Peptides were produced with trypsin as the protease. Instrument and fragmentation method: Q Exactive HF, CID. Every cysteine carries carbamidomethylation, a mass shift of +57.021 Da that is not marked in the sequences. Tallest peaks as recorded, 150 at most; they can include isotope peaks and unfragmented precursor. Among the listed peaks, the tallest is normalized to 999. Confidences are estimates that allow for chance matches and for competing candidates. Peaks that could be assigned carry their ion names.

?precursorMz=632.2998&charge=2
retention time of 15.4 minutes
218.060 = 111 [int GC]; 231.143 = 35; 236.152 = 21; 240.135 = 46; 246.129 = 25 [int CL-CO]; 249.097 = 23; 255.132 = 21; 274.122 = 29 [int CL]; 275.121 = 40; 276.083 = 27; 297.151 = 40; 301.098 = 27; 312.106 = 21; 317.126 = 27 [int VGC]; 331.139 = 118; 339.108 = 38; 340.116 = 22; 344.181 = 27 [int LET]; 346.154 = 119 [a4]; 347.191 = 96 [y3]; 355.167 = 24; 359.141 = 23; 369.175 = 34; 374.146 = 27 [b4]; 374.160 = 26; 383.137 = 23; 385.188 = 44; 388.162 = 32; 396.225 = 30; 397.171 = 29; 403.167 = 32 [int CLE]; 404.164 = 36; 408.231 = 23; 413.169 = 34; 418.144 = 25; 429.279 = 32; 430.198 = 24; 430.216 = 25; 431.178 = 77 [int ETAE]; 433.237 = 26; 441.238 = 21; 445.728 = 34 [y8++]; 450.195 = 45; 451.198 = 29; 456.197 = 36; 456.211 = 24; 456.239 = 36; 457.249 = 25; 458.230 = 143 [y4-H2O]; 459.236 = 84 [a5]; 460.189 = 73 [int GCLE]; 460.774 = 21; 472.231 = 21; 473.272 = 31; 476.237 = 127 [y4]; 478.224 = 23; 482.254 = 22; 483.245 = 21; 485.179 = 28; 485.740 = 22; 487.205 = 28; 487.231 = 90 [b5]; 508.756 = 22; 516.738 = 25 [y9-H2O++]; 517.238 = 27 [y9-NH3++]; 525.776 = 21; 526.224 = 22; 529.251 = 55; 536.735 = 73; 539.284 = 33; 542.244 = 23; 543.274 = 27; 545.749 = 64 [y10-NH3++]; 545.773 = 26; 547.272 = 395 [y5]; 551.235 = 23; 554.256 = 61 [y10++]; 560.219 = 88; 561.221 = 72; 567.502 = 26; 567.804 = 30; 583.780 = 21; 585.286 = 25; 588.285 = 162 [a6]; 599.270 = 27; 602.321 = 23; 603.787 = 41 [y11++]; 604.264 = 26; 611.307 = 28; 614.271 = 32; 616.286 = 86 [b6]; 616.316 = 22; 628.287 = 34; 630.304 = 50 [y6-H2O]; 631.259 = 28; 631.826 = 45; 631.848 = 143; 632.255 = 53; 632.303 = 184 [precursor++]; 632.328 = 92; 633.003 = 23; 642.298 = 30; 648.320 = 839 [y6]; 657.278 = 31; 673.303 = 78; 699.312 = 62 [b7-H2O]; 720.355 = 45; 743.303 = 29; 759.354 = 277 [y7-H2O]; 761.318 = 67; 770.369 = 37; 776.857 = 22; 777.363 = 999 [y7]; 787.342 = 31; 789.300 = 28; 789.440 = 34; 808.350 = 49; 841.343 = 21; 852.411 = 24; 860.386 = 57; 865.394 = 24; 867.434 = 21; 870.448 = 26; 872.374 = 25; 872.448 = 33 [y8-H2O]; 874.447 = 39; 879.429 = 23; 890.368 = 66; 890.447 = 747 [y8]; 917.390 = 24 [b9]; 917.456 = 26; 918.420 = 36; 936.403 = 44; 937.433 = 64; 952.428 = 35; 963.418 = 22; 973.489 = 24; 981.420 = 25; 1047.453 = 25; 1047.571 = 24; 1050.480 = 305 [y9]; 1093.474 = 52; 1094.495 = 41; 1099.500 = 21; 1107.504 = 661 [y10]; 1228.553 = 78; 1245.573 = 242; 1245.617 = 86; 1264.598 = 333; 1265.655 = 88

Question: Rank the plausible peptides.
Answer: GVGCLETAEEAK
How sure: very strong, 99%